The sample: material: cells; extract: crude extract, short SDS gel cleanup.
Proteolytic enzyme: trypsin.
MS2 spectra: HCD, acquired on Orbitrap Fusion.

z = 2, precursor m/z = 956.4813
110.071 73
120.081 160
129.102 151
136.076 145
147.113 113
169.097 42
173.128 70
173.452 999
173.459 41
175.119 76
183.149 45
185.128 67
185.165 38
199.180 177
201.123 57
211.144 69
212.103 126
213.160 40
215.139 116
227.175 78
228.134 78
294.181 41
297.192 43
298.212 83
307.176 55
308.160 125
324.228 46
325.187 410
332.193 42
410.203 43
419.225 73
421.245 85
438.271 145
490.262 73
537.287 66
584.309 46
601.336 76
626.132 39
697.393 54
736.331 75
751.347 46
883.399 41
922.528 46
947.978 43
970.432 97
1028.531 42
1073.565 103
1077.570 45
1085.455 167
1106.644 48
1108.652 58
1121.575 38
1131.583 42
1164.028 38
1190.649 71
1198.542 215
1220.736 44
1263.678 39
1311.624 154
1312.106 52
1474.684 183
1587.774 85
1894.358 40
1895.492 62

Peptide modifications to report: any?
None to report.

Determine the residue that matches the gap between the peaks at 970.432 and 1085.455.
The spacing of 115.023 matches aspartate (D), whose residue mass is 115.027.

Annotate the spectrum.
immonium F 120.081; y1-H2O 129.102; immonium Y 136.076; y1 147.113; int. PI-CO 183.149; int. II-CO 199.180; int. PI 211.144; b2 212.103; int. II 227.175; a3 297.192; b3-H2O 307.176; b3-NH3 308.160; int. PII 324.228; b3 325.187; y3 332.193; y4 419.225; b4-NH3 421.245; b4 438.271; y5 490.262; b5-NH3 584.309; b5 601.336; b6-NH3 697.393; y7 736.331; y8 883.399; y9 970.432; y10 1085.455; y11 1198.542; y12 1311.624; y13 1474.684; y14 1587.774

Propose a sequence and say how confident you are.
NPIIYLIDSFMDASGQK 99%

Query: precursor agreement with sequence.
The m/z calculates to 956.4797, so the error is +1.7 ppm.

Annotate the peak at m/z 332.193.
What appears at m/z 332.193 is y3, namely the last 3 residues (GQK), charge 1+.